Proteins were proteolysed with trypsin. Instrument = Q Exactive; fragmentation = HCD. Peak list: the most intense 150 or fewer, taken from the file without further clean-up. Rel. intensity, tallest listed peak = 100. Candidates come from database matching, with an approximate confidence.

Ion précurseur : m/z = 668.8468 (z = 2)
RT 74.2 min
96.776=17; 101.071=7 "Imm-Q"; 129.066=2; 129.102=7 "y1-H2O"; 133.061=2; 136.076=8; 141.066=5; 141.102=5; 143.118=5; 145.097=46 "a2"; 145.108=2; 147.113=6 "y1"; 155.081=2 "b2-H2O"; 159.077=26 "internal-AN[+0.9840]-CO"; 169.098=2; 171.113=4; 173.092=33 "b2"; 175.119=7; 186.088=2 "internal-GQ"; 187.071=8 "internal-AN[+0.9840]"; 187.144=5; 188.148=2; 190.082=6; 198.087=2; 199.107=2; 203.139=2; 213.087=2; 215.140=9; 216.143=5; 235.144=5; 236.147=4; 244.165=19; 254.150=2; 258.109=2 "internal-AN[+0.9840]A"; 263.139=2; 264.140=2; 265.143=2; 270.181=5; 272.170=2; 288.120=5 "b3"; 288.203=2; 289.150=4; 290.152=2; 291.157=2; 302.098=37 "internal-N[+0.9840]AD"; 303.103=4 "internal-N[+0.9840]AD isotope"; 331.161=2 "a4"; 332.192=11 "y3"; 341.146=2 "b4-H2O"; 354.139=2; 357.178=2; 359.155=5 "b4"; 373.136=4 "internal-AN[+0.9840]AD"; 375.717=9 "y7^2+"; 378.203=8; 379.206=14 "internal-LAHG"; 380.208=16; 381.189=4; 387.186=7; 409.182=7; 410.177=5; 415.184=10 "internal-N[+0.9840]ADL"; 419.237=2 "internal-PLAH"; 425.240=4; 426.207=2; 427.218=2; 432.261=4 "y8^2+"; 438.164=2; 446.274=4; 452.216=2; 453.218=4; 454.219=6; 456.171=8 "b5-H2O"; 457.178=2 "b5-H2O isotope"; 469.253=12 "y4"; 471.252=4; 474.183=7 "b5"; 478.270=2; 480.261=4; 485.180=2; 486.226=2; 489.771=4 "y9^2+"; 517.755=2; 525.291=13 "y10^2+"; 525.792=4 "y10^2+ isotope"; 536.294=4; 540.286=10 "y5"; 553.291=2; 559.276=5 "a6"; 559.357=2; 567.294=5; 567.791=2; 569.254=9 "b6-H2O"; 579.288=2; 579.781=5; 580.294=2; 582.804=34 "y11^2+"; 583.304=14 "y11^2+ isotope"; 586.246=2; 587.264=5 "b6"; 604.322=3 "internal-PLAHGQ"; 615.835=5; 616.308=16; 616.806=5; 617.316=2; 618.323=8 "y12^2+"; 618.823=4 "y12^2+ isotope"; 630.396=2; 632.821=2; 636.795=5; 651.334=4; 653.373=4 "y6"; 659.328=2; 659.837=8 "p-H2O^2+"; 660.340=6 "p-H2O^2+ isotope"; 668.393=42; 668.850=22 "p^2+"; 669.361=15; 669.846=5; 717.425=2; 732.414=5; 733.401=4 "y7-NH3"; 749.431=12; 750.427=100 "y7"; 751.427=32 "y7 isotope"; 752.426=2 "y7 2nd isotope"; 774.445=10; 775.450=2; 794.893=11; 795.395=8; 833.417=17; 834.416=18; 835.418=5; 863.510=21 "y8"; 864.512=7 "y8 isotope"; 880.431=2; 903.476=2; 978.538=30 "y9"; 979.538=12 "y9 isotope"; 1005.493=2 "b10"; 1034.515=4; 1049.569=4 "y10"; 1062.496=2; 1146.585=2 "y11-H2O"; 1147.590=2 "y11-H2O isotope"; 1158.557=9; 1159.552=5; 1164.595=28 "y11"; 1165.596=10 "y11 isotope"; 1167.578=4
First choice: TAN[+0.9840]ADLPLAHGQK, almost certain, 99%
Precursor mass error: +0.6 ppm
Intensity explained: 59%
Neutral mass: 1335.679 Da
Order taken from the database: G11-Q12